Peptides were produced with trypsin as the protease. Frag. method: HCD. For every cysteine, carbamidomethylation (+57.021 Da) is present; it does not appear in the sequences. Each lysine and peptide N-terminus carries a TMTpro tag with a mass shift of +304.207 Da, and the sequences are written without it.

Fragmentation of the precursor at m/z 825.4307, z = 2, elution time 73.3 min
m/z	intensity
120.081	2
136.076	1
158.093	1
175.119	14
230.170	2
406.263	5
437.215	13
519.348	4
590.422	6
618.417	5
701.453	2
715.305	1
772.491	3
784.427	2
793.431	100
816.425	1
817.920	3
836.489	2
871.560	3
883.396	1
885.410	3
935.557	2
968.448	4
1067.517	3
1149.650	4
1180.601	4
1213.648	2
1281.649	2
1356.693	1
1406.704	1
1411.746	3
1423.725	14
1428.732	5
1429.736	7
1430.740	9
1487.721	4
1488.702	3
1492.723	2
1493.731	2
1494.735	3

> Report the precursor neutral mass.
The expression (m/z − 1.00728) × 2 evaluates to 1648.847 Da.

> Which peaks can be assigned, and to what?
175.12 y1, 437.22 y3, 715.31 y5, 885.41 y7, 406.26 b1, 519.35 b2, 618.42 b3, 836.49 b5, 935.56 b6, 1213.65 b8, 158.09 y1-NH3, 968.45 y8-CH4SO, 1067.52 y9-CH4SO, 1180.60 y10-CH4SO, 701.45 b4-CH4SO, 772.49 b5-CH4SO, 871.56 b6-CH4SO, 1149.65 b8-CH4SO, 1411.75 b10-CH4SO, 590.42 a3, 793.43 precursor-CH4SO^2, 816.43 precursor-H2O^2, 120.08 immonium F, 136.08 immonium Y

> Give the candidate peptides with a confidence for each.
TLVM[+15.9949]AVYDFDR (99%)

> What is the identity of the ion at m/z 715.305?
m/z 715.305 is identified as y5, representing the last 5 residues (YDFDR), charge 1+.

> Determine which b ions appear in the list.
b1, b2, b3, b5, b6 and b8.

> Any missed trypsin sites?
None were missed.